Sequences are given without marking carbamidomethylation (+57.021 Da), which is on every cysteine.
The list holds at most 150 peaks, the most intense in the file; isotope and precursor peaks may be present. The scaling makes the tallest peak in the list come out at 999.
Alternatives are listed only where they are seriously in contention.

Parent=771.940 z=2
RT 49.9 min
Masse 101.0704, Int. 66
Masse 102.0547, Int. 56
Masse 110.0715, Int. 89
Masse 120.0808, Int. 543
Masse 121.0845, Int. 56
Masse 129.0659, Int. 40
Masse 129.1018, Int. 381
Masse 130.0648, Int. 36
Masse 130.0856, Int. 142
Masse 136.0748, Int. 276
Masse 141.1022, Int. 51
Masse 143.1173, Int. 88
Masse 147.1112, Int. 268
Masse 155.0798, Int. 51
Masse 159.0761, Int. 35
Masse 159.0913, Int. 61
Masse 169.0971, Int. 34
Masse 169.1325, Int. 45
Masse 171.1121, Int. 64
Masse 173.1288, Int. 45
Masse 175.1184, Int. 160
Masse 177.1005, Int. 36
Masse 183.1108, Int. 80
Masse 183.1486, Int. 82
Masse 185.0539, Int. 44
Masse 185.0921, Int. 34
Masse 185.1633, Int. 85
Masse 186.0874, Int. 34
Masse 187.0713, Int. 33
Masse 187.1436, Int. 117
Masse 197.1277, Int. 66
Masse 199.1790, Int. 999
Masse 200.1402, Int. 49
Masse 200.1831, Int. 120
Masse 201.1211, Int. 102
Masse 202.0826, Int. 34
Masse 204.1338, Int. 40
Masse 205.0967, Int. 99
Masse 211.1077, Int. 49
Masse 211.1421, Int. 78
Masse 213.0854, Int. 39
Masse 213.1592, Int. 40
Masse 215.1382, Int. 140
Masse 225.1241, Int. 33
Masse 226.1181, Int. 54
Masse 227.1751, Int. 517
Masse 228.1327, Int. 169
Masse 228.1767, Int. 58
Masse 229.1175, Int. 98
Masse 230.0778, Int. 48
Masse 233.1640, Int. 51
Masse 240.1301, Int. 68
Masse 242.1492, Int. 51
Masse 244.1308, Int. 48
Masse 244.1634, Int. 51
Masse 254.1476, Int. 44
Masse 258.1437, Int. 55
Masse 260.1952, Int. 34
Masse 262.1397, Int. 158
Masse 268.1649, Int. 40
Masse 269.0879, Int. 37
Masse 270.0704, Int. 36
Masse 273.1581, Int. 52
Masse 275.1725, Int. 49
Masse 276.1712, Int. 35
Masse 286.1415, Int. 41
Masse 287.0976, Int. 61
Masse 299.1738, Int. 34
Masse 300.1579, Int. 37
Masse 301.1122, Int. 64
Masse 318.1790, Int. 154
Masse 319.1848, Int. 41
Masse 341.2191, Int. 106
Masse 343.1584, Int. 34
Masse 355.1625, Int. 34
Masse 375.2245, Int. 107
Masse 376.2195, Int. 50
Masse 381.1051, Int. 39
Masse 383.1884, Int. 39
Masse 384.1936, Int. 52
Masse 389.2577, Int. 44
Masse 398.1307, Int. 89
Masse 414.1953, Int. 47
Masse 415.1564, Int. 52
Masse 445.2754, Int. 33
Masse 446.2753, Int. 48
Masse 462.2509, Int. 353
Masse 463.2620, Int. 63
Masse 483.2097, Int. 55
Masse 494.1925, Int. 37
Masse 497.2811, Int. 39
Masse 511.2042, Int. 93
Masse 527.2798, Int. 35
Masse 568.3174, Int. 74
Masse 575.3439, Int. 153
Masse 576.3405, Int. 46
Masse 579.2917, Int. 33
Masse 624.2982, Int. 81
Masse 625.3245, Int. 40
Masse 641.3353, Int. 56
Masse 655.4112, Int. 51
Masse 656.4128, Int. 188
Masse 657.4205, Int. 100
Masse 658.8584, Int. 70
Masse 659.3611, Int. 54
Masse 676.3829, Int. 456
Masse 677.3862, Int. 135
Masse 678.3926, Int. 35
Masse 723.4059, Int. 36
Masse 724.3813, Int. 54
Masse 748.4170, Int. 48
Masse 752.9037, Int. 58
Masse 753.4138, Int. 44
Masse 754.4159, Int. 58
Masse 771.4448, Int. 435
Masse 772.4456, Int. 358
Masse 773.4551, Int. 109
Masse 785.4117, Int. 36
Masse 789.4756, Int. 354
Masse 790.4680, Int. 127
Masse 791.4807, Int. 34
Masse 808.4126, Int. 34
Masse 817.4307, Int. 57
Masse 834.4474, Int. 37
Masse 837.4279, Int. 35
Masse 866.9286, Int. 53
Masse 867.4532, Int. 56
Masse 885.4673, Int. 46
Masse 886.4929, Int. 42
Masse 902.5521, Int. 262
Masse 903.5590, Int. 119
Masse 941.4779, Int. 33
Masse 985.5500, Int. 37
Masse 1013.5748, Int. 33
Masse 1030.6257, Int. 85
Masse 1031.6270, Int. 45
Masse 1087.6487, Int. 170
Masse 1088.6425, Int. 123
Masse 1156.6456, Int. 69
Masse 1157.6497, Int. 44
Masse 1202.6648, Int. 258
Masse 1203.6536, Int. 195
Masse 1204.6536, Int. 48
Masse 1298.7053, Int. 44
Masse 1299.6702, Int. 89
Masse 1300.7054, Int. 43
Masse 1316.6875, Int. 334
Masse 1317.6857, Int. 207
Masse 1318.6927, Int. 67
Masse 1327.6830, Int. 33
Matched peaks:
147.11 y1 +K
262.14 y2 +D
375.22 y3 +L
462.25 y4 +S
575.34 y5 +L
676.38 y6 +T
789.48 y7 +L
902.55 y8 +L
1030.63 y9 +Q
1087.65 y10 +G
1202.66 y11 +N[+0.9840]
1316.69 y12 +N
658.86 y12++
227.18 b2 +IL
341.22 b3 +N
641.34 b6 +N[+0.9840]GQ
754.42 b7 +L
129.10 y1-H2O
130.09 y1-NH3
244.13 y2-H2O
1013.57 y9-NH3
1298.71 y12-H2O
1299.67 y12-NH3
624.30 b6-NH3
199.18 a2
186.09 internal GQ
187.14 internal LT-CO
197.13 internal LT-H2O
200.14 internal LN-CO
202.08 internal NN[+0.9840]-CO
215.14 internal LT
228.13 internal LN
229.12 internal LD
230.08 internal NN[+0.9840]
242.15 internal QL
287.10 internal NN[+0.9840]G
299.17 internal GQL
301.11 internal N[+0.9840]GQ
415.16 internal NN[+0.9840]GQ
101.07 immonium Q
200.18 a2 isotope
228.18 b2 isotope
659.36 y12++ isotope
677.39 y6 isotope
678.39 y6 2nd isotope
903.56 y8 isotope
1031.63 y9 isotope
1088.64 y10 isotope
1317.69 y12 isotope
1318.69 y12 2nd isotope
Rank 1: ILNN[+0.9840]GQLLTLSLDK
P(correct): 0.99
Modified residues: deamidation on N4; Share of listed intensity explained: 52%; Bonds covered: 12 of 13; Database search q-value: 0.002; Protein match: Xyloglucan endotransglucosylase/hydrolase protein 24 (XTH24, P24806); Position in protein: 39-52; Taxon: Arabidopsis thaliana; Precursor neutral mass: 1541.865 Da; Order taken from the database: none

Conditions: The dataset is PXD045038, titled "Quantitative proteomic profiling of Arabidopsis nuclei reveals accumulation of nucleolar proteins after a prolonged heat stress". The biological material was derived from Arabidopsis thaliana. Sample details: strain: Col-0; material: seedling nuclei; time: 15-day-old seedlings; medium: MS medium with 1% sucrose; extract: nuclear protein extract. The enzyme used for digestion was trypsin. The instrument used was Q Exactive Plus.